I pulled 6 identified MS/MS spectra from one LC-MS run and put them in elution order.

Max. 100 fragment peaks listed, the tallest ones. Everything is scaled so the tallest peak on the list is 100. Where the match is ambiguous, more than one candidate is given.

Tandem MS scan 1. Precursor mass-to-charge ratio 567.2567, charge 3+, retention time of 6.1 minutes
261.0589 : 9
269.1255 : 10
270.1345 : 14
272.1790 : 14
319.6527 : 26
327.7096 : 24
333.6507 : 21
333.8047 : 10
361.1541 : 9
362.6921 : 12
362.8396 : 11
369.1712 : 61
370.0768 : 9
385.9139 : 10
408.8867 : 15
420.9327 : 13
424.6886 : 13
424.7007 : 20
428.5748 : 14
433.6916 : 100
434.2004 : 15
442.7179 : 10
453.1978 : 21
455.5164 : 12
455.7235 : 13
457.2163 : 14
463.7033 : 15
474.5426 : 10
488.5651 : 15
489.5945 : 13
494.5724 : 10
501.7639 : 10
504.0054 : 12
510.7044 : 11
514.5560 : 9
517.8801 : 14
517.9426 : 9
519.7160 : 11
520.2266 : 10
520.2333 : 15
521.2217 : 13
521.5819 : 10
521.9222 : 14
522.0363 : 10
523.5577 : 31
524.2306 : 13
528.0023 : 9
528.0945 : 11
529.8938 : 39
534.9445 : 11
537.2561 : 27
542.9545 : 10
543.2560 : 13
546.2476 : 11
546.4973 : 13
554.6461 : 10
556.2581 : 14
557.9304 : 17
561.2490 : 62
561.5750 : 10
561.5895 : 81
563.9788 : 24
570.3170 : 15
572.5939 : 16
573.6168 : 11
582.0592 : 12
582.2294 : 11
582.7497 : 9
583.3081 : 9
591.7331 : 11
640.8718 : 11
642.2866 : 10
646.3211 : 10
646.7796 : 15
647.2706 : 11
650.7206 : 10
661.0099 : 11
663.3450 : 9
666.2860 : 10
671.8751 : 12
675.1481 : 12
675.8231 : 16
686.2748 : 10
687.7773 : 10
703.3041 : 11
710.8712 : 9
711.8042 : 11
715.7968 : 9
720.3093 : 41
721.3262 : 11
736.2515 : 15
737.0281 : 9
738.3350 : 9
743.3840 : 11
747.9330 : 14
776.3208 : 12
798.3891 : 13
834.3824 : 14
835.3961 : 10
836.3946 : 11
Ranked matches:
  QRDHEAEGDSGKEEL (0.99)
Modified residues: none
Molecular formula: C67H106N22O30
Mass error: +2.2 ppm
Backbone bonds with an ion: 7 of 14
Fragment ions: b_7++ = 433.69, p-H2O+++ = 561.25, b_6++ = 369.17, b_13++ = 720.31, b_4 = 537.26, b_8-H2O++ = 453.20, b_5++ = 333.65, b_12-H2O++ = 646.78, y_8 = 834.38, b_7-H2O++ = 424.69, b_14-NH3++ = 776.32, b_12-NH3++ = 647.27, b_9-H2O++ = 510.70, b_9++ = 519.72, b_11++ = 591.73, b_13-NH3++ = 711.80, b_4++ = 269.13, p-NH3+++ = 561.58, b_4-NH3 = 520.23, b_5 = 666.29

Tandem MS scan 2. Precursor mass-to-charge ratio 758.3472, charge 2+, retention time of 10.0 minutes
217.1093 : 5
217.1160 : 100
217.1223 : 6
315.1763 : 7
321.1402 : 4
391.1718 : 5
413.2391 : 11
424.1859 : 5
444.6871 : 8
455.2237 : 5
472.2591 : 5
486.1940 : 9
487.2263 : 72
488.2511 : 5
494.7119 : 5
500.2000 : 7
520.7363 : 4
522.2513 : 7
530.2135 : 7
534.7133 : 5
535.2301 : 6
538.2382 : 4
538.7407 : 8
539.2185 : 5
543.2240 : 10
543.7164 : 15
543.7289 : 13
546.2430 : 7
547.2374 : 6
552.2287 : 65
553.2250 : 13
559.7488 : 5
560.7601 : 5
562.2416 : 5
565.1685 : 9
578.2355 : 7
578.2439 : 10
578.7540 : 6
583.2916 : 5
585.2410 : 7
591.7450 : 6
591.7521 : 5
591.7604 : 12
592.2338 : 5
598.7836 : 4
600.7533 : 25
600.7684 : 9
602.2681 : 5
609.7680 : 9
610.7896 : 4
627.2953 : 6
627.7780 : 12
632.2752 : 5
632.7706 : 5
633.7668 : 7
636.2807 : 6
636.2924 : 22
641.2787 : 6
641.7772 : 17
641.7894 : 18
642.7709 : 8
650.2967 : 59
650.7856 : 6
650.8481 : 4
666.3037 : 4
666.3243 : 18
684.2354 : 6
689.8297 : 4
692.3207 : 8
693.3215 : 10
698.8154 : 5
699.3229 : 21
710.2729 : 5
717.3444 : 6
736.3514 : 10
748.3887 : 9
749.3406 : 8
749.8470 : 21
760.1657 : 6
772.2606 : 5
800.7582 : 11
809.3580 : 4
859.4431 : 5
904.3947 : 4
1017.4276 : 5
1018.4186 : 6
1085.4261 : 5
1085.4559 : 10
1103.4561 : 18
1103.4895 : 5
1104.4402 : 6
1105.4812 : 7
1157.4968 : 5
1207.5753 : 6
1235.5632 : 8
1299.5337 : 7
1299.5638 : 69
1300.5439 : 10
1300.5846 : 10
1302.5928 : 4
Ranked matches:
  ARSGDPNM[+15.9949]GNSPVPT (0.90)
Modified residues: oxidation on M8
Molecular formula: C60H98N20O24S
Mass error: +1.0 ppm
Backbone bonds with an ion: 6 of 14
Fragment ions: y_2 = 217.12, b_5 = 487.23, b_13 = 1299.56, b_11++ = 552.23, b_13++ = 650.30, b_12++ = 600.75, b_11 = 1103.46, b_13-NH3++ = 641.78, b_11-NH3++ = 543.72, y_4 = 413.24, b_11-H2O = 1085.46, b_11-H2O++ = 543.22, p-H2O++ = 749.34, b_3 = 315.18, b_10-NH3++ = 500.20, b_13-H2O++ = 641.28, b_12-NH3++ = 592.23, b_12-H2O++ = 591.75, b_14++ = 698.82

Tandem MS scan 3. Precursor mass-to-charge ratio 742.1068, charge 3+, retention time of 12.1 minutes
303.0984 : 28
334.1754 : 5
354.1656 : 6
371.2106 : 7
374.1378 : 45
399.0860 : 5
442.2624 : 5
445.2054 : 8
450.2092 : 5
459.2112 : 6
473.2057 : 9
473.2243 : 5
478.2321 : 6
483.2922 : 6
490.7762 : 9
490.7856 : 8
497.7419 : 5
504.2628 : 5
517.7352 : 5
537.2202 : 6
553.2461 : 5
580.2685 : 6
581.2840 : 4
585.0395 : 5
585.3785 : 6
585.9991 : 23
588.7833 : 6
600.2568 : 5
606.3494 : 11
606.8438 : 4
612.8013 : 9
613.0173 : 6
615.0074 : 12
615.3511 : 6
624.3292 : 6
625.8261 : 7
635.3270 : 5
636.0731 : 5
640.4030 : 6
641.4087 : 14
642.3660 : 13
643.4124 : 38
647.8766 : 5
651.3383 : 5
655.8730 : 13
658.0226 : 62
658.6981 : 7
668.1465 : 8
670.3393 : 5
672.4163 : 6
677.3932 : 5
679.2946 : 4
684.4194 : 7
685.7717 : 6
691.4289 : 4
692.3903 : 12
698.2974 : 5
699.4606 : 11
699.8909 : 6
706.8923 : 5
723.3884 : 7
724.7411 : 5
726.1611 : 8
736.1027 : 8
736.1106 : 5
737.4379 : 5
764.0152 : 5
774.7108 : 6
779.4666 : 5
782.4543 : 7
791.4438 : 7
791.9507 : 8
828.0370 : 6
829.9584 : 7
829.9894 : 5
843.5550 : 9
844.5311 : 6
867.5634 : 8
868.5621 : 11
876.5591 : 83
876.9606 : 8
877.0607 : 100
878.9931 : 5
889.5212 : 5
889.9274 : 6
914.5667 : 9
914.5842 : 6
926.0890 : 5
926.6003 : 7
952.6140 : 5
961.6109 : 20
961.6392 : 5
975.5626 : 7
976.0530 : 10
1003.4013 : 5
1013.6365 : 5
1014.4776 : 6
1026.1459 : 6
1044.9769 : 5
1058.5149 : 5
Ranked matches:
  [+42.0106]-MEAVPEKKKKVATVPGTLKK (0.99)
Modified residues: acetylation on the N-terminus
Molecular formula: C100H178N26O28S
Mass error: -1.7 ppm
Backbone bonds with an ion: 10 of 19
Fragment ions: y_16++ isotope = 877.06, y_16++ = 876.56, b_3 = 374.14, y_6 = 643.41, b_2 = 303.10, y_18++ = 961.61, y_18+++ = 641.41, b_11++ = 655.87, y_13++ = 699.46, b_10++ = 606.35, y_9 = 914.57, b_4 = 473.21, b_14++ isotope = 791.95, p-H2O+++ = 736.10, y_16-H2O++ = 867.56, b_18++ = 975.56, y_19+++ = 684.42, b_14++ = 791.44, b_14-H2O++ = 782.45, y_19++ = 1026.15, y_15++ = 828.04, internal PEKK = 483.29, y_17++ = 926.09, y_10 = 1013.64, y_18-H2O++ = 952.61

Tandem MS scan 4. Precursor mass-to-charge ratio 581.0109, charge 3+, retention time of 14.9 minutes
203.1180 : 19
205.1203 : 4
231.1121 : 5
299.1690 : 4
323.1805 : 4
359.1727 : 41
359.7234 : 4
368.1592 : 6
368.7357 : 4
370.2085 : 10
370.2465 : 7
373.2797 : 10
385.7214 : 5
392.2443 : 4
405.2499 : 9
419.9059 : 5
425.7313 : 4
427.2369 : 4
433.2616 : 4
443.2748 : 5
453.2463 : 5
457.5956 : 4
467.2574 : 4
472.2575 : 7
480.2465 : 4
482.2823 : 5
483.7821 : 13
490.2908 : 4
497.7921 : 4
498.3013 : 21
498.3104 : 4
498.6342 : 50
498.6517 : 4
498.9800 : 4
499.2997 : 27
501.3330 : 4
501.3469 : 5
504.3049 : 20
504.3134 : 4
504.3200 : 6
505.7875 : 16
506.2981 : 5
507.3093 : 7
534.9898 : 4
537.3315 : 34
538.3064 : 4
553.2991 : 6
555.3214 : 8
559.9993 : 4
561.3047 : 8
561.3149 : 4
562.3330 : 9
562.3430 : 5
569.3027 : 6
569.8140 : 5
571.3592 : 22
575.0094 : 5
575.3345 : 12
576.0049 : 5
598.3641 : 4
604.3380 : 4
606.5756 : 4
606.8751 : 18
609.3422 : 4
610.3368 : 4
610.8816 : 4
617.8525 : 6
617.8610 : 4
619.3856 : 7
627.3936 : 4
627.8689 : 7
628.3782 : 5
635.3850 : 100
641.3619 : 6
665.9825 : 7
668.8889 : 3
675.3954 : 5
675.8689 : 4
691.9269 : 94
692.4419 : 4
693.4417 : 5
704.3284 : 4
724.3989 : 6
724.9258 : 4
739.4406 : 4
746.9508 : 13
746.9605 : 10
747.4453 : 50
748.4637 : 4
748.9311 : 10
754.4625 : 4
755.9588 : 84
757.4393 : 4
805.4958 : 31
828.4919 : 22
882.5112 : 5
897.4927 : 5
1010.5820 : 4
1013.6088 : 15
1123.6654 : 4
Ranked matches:
  MVQLGAKGKAQQQILK (0.99)
Modified residues: none
Molecular formula: C76H137N23O21S
Mass error: +1.6 ppm
Backbone bonds with an ion: 10 of 15
Fragment ions: y_12++ = 635.39, y_13++ = 691.93, y_14++ = 755.96, y_14-NH3++ = 747.45, b_3 = 359.17, y_15+++ = 537.33, y_15++ = 805.50, y_10++ = 571.36, y_7 = 828.49, y_14+++ = 504.30, a_2 = 203.12, y_11++ = 606.88, y_9 = 1013.61, b_10-H2O++ = 483.78, p-NH3+++ = 575.33, y_3 = 373.28, internal QQI = 370.21, internal LGAK = 370.25, b_4 = 472.26, y_9++ = 507.31, b_2 = 231.11, p-H2O+++ = 575.01, y_4 = 501.33, internal QLG = 299.17, b_13-H2O++ = 675.87, y_11-NH3++ = 598.36

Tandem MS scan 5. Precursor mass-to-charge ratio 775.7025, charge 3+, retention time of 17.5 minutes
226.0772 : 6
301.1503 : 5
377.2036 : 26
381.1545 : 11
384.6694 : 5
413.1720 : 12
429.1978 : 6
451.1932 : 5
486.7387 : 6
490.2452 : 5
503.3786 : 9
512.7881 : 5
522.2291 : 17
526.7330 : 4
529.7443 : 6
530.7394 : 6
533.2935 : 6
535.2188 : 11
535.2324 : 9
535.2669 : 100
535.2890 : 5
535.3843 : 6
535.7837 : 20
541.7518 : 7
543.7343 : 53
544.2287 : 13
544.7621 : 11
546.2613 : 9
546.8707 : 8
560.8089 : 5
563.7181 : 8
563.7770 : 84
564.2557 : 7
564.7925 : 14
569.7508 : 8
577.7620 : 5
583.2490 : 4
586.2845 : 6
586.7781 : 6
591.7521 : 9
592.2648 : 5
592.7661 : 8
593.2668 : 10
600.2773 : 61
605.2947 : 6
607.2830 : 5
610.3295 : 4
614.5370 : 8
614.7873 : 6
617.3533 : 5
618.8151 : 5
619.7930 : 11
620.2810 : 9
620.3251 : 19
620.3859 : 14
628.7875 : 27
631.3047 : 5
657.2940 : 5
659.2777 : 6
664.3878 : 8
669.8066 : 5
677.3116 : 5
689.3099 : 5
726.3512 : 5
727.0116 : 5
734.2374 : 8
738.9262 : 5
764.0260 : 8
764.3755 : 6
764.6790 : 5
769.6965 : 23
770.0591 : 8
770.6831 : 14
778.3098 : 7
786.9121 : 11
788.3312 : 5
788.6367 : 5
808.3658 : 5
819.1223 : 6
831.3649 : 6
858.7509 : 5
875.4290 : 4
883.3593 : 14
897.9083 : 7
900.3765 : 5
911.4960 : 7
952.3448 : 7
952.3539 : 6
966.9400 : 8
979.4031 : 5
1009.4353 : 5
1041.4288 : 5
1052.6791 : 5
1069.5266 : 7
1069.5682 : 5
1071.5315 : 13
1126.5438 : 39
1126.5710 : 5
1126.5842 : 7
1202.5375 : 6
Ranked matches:
  QNGKDQNDWIGPPNNNGVTKE (0.90)
Modified residues: none
Molecular formula: C97H149N31O36
Mass error: +3.2 ppm
Backbone bonds with an ion: 8 of 20
Fragment ions: y_10++ = 535.27, y_11++ = 563.78, b_10++ = 600.28, b_9++ = 543.73, y_11 = 1126.54, b_11++ = 628.79, y_3 = 377.20, p-H2O+++ = 769.70, y_12++ = 620.33, b_8-NH3 = 883.36, b_9-NH3++ = 535.22, b_11-NH3++ = 620.28, y_10 = 1069.53, y_9++ = 486.74, b_15-NH3++ = 831.36, y_5 = 533.29, b_8 = 900.38, b_12++ = 677.31, internal GKD = 301.15, b_7-NH3++ = 384.67, y_8 = 875.43

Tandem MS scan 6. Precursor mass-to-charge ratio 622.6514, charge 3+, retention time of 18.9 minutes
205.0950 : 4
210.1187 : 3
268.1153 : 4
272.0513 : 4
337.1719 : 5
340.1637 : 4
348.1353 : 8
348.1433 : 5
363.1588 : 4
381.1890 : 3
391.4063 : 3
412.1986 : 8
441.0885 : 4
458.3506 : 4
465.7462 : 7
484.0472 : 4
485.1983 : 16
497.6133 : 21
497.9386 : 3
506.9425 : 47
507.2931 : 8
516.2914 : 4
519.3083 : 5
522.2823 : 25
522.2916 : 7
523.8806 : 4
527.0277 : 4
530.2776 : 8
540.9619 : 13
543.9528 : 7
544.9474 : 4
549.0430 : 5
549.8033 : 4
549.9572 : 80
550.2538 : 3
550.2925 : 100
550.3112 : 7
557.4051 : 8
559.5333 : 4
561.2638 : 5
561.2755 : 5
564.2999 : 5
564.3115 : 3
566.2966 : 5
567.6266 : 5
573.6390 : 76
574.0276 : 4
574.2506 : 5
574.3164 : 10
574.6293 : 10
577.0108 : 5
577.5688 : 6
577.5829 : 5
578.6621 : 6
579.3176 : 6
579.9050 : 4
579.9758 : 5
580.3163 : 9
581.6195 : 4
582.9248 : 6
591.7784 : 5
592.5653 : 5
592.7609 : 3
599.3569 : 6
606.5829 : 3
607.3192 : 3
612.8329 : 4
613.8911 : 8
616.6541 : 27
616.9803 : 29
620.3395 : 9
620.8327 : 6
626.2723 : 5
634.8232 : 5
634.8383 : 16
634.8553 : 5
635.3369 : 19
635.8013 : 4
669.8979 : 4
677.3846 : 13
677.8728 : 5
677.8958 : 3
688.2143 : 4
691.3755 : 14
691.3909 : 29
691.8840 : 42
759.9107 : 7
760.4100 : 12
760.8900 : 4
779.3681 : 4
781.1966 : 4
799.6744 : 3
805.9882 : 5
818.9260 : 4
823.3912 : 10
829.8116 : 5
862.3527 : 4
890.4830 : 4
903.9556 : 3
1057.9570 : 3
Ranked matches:
  RSASRDSGLLPQIHEAE (0.90)
Modified residues: none
Molecular formula: C77H128N26O28
Mass error: -3.6 ppm
Backbone bonds with an ion: 6 of 16
Fragment ions: p-NH3+++ = 616.98, p-H2O+++ = 616.65, b_10++ = 522.28, b_12++ isotope = 635.34, b_12++ = 634.84, y_4 = 485.20, b_13++ = 691.38, b_14++ isotope = 760.41, y_7 = 823.39, y_7++ = 412.20, b_14++ = 759.91, b_9++ = 465.75, y_3 = 348.14, b_6++ = 337.17

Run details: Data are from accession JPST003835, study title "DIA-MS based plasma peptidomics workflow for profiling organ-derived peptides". In terms of species, the sample is from Mus musculus. The sample: material: pancreas; extract: endogenous peptide extract. The peptides were measured without protease digestion. Acquisition was done on timsTOF HT.